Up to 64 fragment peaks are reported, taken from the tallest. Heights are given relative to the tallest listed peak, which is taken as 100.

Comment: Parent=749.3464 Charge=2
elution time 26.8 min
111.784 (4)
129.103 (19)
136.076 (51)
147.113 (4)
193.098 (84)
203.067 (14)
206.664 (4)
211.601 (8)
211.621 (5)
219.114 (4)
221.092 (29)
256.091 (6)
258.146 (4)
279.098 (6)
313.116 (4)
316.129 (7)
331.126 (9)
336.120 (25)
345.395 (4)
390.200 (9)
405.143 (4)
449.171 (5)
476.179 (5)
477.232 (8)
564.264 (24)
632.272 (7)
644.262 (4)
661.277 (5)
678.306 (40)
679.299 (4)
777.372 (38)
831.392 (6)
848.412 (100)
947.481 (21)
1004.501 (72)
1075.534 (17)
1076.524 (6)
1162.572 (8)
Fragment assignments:
129.103  y1-18
136.076  imm. Y
147.113  y1
193.098  a2
203.067  int(DS)
221.092  b2
258.146  y2-18
279.098  int(YD)
313.116  int(SNE-18)
331.126  int(SNE)
336.120  b3
390.200  y3
405.143  b4-18
476.179  b5-18
477.232  y4
564.264  y5
632.272  b7-18
661.277  y6-17
678.306  y6
777.372  y7
831.392  y8-17
848.412  y8
947.481  y9
1004.501  y10
1075.534  y11
1162.572  y12
Suggested sequence: GYDSAGVAVNSSNEK (0.99)
Calculated monoisotopic mass: 1496.6743 Da
Intensity explained: 91%
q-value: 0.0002
From protein: Glutamine--fructose-6-phosphate aminotransferase [isomerizing] (glmS, Q18CK9)
Residues: 28-42
Protein's organism: Clostridioides difficile
Order not fixed by the main ion series: G1-Y2, N13-E14

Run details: The sample was taken from Clostridioides difficile 630. Sample details: strain: 630; material: spores; extract: total spore proteins, urea 8 M. Digested with trypsin. Precursors were fragmented using HCD; instrument: Q Exactive HF.